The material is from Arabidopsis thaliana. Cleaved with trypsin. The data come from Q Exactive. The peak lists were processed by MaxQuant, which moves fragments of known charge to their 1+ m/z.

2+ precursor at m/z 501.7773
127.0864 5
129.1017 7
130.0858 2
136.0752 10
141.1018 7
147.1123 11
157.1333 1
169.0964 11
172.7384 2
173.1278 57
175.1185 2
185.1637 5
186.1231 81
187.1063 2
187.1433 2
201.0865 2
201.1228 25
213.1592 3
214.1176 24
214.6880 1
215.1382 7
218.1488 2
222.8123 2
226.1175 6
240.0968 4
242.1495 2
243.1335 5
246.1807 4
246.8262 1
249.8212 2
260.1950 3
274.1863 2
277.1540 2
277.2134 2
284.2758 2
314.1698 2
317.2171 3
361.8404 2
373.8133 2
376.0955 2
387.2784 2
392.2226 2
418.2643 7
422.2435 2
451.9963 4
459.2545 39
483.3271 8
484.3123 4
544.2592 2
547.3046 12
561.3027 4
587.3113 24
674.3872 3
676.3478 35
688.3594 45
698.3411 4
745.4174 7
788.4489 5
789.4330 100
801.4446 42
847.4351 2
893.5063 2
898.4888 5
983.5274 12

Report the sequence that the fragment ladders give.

The precursor at m/z 501.7773, charge 2+, has a neutral mass of 1001.540 Da.

Take water plus a proton (19.018) as the start and read the y series from the C-terminus:
y1 147.1123: +128.0945 = K
y2 246.1807: +99.0684 = V
y3 317.2171: +71.0364 = A
y4 418.2643: +101.0472 = T
y5 547.3046: +129.0403 = E
y6 676.3478: +129.0432 = E
y7 789.4330: +113.0852 = L/I
Intact peptide (MH+) less the final y ion: 213.11 = possibly G + R, or N + V (order not shown)

What the steps support is <213.11>LEETAVK; they leave the rest open. Any L could be I.

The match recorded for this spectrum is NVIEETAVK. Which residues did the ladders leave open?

213.11 = NV (calculated 213.111)
Whole peptide: calculated 1001.539 Da, measured 1001.540.

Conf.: 0.99
Annotated peaks: 147.1123 -> y1+; 246.1807 -> y2+; 317.2171 -> y3+; 418.2643 -> y4+; 547.3046 -> y5+; 676.3478 -> y6+; 789.4330 -> y7+; 214.1176 -> b2+; 129.1017 -> y1-H2O+; 130.0858 -> y1-NH3+; 201.1228 -> y4-NH3++; 186.1231 -> a2+; 185.1637 -> int. VI-CO; 213.1592 -> int. VI; 215.1382 -> int. IE-CO; 243.1335 -> int. IE